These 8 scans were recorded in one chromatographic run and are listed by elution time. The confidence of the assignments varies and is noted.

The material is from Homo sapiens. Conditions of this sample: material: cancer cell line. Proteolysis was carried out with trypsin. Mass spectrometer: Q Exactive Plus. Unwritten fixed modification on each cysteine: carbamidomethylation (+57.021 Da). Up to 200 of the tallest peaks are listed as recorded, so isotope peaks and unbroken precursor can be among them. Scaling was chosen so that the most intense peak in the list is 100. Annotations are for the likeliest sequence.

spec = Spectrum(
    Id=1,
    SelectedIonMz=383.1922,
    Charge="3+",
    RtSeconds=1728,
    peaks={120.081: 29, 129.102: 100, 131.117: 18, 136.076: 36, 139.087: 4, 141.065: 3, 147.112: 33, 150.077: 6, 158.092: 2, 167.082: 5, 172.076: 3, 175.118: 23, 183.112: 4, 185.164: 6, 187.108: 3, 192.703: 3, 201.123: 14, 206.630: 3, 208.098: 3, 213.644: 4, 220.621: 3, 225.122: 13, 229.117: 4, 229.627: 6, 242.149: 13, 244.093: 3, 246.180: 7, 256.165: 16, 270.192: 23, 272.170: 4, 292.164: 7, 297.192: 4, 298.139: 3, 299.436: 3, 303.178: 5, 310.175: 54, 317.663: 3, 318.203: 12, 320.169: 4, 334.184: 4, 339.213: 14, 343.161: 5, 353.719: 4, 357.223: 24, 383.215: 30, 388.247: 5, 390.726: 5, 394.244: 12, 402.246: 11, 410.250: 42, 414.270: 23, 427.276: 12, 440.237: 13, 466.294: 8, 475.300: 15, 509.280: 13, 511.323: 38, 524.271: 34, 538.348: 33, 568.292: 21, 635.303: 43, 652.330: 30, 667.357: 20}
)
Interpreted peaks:
| m/z | ion |
|---|---|
| 175.118 | y1 |
| 303.178 | y2 |
| 440.237 | y3 |
| 220.621 | y3^2 |
| 568.292 | y4 |
| 667.357 | y5 |
| 334.184 | y5^2 |
| 390.726 | y6^2 |
| 158.092 | y1-17 |
Possible peptides:
  SS[Phospho]ILVQHQR (confidence 0.50)
  S[Phospho]SILVQHQR (confidence 0.40)
The peaks do not settle the modification site.
Organism: Homo sapiens

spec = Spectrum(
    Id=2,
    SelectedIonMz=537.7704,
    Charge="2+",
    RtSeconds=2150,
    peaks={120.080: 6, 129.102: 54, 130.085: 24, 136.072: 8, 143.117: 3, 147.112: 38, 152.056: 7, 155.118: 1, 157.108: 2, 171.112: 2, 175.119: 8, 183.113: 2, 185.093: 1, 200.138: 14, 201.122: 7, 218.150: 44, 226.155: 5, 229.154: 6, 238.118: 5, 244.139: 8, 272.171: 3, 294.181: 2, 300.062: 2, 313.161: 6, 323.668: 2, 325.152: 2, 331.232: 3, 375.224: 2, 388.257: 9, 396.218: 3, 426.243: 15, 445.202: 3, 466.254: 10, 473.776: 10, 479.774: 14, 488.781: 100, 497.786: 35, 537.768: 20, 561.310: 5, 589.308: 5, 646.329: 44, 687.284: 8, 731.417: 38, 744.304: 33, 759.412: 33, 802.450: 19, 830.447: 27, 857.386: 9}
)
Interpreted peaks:
| m/z | ion |
|---|---|
| 147.112 | y1 |
| 218.150 | y2 |
| 331.232 | y3 |
| 388.257 | y4 |
| 244.139 | b2 |
| 687.284 | b5 |
| 744.304 | b6 |
| 857.386 | b7 |
| 129.102 | y1-18 |
| 130.085 | y1-17 |
| 200.138 | y2-18 |
| 201.122 | y2-17 |
| 313.161 | b3-98 |
| 426.243 | b4-98 |
| 589.308 | b5-98 |
| 646.329 | b6-98 |
| 323.668 | b6-98^2 |
| 759.412 | b7-98 |
| 830.447 | b8-98 |
| 488.781 | parent-98^2 |
| 537.768 | parent^2 |
| 143.117 | internal GI-28 |
| 171.112 | internal GI |
| 136.072 | Y immonium |
Possible peptides:
  RSS[Phospho]LYGIAK (confidence 0.95)
Organism: Homo sapiens

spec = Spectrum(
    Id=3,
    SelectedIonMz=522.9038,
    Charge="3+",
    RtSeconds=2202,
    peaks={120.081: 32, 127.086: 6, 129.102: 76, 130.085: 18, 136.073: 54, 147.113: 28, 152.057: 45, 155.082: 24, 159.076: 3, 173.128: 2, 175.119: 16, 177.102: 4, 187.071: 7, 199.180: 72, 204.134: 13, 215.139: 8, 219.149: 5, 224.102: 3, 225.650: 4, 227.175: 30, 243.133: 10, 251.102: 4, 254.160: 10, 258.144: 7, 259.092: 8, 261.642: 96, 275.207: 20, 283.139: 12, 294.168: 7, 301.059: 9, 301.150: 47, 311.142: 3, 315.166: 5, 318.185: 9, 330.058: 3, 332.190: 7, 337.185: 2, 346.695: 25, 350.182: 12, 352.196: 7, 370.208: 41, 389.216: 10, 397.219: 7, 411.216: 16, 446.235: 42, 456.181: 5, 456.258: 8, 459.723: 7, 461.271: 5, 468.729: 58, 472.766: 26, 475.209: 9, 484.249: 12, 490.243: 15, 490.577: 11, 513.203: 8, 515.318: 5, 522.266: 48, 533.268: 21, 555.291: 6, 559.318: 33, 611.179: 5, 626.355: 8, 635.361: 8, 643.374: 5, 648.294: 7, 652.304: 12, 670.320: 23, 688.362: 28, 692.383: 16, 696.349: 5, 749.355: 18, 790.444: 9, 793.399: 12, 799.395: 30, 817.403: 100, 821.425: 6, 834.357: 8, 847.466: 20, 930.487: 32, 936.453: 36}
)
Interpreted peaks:
| m/z | ion |
|---|---|
| 147.113 | y1 |
| 204.134 | y2 |
| 294.168 | b2 |
| 261.642 | b4^2 |
| 635.361 | b5 |
| 318.185 | b5^2 |
| 692.383 | b6 |
| 346.695 | b6^2 |
| 821.425 | b7 |
| 411.216 | b7^2 |
| 936.453 | b8 |
| 468.729 | b8^2 |
| 129.102 | y1-18 |
| 130.085 | y1-17 |
| 370.208 | y4-98 |
| 533.268 | y5-98 |
| 648.294 | y6-98 |
| 834.357 | y8-98 |
| 459.723 | b8-18^2 |
| 490.243 | parent-98^3 |
| 490.577 | parent-98^3 isotope |
Possible peptides:
  HRLDLGEDYPS[Phospho]GK (confidence 0.99)
Organism: Homo sapiens

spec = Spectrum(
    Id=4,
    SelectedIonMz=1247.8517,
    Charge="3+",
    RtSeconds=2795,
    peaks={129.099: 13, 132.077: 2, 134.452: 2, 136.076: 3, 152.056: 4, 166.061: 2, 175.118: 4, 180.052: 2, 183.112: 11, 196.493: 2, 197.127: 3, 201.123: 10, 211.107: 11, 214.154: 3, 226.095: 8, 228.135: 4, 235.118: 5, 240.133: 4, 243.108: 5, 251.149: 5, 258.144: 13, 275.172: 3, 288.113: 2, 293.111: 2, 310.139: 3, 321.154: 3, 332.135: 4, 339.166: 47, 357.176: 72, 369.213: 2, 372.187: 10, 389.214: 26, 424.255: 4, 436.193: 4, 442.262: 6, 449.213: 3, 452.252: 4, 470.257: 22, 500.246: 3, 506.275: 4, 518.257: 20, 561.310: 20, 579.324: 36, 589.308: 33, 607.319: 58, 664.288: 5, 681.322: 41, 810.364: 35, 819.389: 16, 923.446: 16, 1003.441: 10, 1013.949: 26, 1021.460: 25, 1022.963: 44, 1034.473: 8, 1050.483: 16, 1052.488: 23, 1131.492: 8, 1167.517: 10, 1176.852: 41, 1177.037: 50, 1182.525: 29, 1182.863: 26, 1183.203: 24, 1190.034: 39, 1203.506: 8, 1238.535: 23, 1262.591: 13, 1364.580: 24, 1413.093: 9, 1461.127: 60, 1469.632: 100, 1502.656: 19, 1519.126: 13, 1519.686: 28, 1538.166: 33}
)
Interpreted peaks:
| m/z | ion |
|---|---|
| 275.172 | y2 |
| 389.214 | y3 |
| 518.257 | y4 |
| 681.322 | y5 |
| 810.364 | y6 |
| 923.446 | y7 |
| 1052.488 | y8 |
| 1167.517 | y9 |
| 357.176 | b3 |
| 470.257 | b4 |
| 607.319 | b5 |
| 1021.460 | b9 |
| 1262.591 | b11 |
| 258.144 | y2-17 |
| 372.187 | y3-17 |
| 500.246 | y4-18 |
| 664.288 | y5-17 |
| 1034.473 | y8-18 |
| 1413.093 | y24-98^2 |
| 1519.126 | y26-98^2 |
| 211.107 | b2-18 |
| 339.166 | b3-18 |
| 452.252 | b4-18 |
| 589.308 | b5-18 |
| 1003.441 | b9-18 |
| 201.123 | a2 |
| 442.262 | a4 |
| 579.324 | a5 |
| 228.135 | internal VQ |
| 235.118 | internal HP |
| 243.108 | internal NQ |
| 251.149 | internal IH |
| 293.111 | internal EY |
| 136.076 | Y immonium |
Possible peptides:
  EVQIHPDSDQIS[Phospho]GLHGNSFHS[Phospho]EDEIEYENQK (confidence 0.50)
  EVQIHPDSDQISGLHGNS[Phospho]FHS[Phospho]EDEIEYENQK (confidence 0.45)
  EVQIHPDSDQIS[Phospho]GLHGNS[Phospho]FHSEDEIEYENQK (confidence 0.05)
The peaks do not settle the modification site.
Organism: Homo sapiens

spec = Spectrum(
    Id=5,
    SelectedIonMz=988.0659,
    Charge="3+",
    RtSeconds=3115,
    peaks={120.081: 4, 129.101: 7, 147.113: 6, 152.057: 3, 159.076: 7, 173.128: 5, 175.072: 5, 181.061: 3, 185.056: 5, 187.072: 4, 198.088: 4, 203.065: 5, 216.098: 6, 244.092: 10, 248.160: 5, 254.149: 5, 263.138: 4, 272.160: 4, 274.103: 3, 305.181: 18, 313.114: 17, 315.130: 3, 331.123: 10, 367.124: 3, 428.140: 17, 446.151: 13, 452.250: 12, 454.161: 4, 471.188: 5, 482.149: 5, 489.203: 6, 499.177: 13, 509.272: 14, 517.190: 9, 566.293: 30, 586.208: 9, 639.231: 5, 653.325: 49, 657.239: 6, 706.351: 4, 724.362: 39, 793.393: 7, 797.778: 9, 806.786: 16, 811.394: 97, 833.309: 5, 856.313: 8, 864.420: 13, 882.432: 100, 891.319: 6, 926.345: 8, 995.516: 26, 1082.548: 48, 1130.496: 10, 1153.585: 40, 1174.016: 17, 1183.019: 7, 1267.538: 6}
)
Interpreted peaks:
| m/z | ion |
|---|---|
| 147.113 | y1 |
| 248.160 | y2 |
| 305.181 | y3 |
| 452.250 | y4 |
| 509.272 | y5 |
| 566.293 | y6 |
| 653.325 | y7 |
| 724.362 | y8 |
| 811.394 | y9 |
| 882.432 | y10 |
| 995.516 | y11 |
| 1082.548 | y12 |
| 1153.585 | y13 |
| 203.065 | b2 |
| 331.123 | b3 |
| 446.151 | b4 |
| 517.190 | b5 |
| 129.101 | y1-18 |
| 706.351 | y8-18 |
| 864.420 | y10-18 |
| 1267.538 | y26-98^2 |
| 185.056 | b2-18 |
| 313.114 | b3-18 |
| 428.140 | b4-18 |
| 499.177 | b5-18 |
| 586.208 | b6-18 |
| 806.786 | b15-98^2 |
| 856.313 | b16-98^2 |
| 175.072 | a2 |
| 159.076 | internal AS |
| 187.072 | internal DA |
| 198.088 | internal SQ-18 |
| 216.098 | internal SQ |
| 244.092 | internal QD |
| 254.149 | internal ASL-18 |
| 272.160 | internal ASL |
| 274.103 | internal DAS |
| 315.130 | internal QDA |
| 120.081 | F immonium |
Possible peptides:
  DSQDASAEQS[Phospho]DHDDEVASLASASGGFGTK (confidence 0.80)
  DSQDAS[Phospho]AEQSDHDDEVASLASASGGFGTK (confidence 0.20)
The peaks do not settle the modification site.
Organism: Homo sapiens

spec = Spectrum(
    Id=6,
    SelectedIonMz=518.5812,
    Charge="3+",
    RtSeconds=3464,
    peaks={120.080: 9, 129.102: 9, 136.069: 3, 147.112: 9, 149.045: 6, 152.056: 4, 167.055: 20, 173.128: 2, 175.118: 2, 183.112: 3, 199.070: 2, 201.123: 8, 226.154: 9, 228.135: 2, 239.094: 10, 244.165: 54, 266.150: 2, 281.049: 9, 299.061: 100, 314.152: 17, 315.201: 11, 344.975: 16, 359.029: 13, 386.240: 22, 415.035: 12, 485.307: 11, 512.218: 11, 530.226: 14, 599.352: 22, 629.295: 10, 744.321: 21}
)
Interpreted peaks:
| m/z | ion |
|---|---|
| 147.112 | y1 |
| 244.165 | y2 |
| 315.201 | y3 |
| 386.240 | y4 |
| 485.307 | y5 |
| 599.352 | y6 |
| 201.123 | b2 |
| 129.102 | y1-18 |
| 226.154 | y2-18 |
| 183.112 | b2-18 |
| 314.152 | b3-18 |
| 530.226 | b5-98 |
| 629.295 | b6-98 |
| 744.321 | b7-98 |
| 173.128 | a2 |
| 228.135 | internal LN |
Possible peptides:
  ISMS[Phospho]EVDLNVAAPK (confidence 0.65)
  IS[Phospho]MSEVDLNVAAPK (confidence 0.35)
The peaks do not settle the modification site.
Organism: Homo sapiens

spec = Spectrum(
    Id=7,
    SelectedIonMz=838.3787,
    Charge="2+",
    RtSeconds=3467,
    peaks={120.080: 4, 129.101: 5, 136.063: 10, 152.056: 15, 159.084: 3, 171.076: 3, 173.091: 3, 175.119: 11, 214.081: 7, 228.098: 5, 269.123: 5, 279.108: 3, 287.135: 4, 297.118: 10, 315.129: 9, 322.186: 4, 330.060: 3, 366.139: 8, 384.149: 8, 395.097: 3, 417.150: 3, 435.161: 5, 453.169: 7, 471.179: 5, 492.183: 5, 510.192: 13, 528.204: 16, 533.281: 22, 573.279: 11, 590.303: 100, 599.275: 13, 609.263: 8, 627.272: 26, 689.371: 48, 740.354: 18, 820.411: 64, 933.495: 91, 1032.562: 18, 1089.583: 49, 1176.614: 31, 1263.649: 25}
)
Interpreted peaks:
| m/z | ion |
|---|---|
| 175.119 | y1 |
| 322.186 | y2 |
| 533.281 | y4 |
| 590.303 | y5 |
| 689.371 | y6 |
| 820.411 | y7 |
| 933.495 | y8 |
| 1032.562 | y9 |
| 1089.583 | y10 |
| 1176.614 | y11 |
| 1263.649 | y12 |
| 573.279 | y5-17 |
| 214.081 | b3-98 |
| 315.129 | b4-98 |
| 395.097 | b4-18 |
| 269.123 | internal GPN |
| 120.080 | F immonium |
Possible peptides:
  SS[Phospho]GTSSGVLMVGPNFR (confidence 0.50)
  S[Phospho]SGTSSGVLMVGPNFR (confidence 0.35)
  SSGT[Phospho]SSGVLMVGPNFR (confidence 0.10)
The peaks do not settle the modification site.
Organism: Homo sapiens

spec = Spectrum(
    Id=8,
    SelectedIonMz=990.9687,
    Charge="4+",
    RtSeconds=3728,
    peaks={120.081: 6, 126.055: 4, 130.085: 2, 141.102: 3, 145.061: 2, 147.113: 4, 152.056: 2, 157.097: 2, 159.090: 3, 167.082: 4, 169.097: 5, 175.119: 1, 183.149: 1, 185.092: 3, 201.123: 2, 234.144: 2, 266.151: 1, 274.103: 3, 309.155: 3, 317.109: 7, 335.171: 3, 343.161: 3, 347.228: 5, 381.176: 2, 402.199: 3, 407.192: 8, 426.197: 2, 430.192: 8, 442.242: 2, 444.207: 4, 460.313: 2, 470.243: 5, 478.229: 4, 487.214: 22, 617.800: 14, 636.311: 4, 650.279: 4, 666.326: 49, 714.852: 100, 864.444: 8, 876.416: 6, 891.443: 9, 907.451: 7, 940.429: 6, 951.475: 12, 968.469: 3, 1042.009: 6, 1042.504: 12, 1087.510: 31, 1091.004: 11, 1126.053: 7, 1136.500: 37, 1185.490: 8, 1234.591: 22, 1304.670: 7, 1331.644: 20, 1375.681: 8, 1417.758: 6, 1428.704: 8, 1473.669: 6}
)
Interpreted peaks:
| m/z | ion |
|---|---|
| 147.113 | y1 |
| 347.228 | y3 |
| 864.444 | y8 |
| 951.475 | y9 |
| 1234.591 | y12 |
| 617.800 | y12^2 |
| 1331.644 | y13 |
| 666.326 | y13^2 |
| 1428.704 | y14 |
| 714.852 | y14^2 |
| 201.123 | b2 |
| 1473.669 | b13 |
| 940.429 | b17^2 |
| 1091.004 | b20^2 |
| 130.085 | y1-17 |
| 1375.681 | b13-98 |
| 891.443 | b17-98^2 |
| 968.469 | b19-98^2 |
| 1042.009 | b20-98^2 |
| 1126.053 | b22-98^2 |
| 141.102 | internal PA-28 |
| 157.097 | internal PS-28 |
| 167.082 | internal PS-18 |
| 169.097 | internal PA |
| 185.092 | internal PS |
| 266.151 | internal PAP |
| 274.103 | internal ADS |
| 381.176 | internal PPAD |
| 407.192 | internal PPPD |
| 478.229 | internal PPPAD |
| 120.081 | F immonium |
| 1042.504 | b20-98^2 isotope |
Possible peptides:
  SLS[Phospho]PILPGRHS[Phospho]PAPPPDPGFPAPSPPPADSPSEGFSLK (confidence 0.85)
Organism: Homo sapiens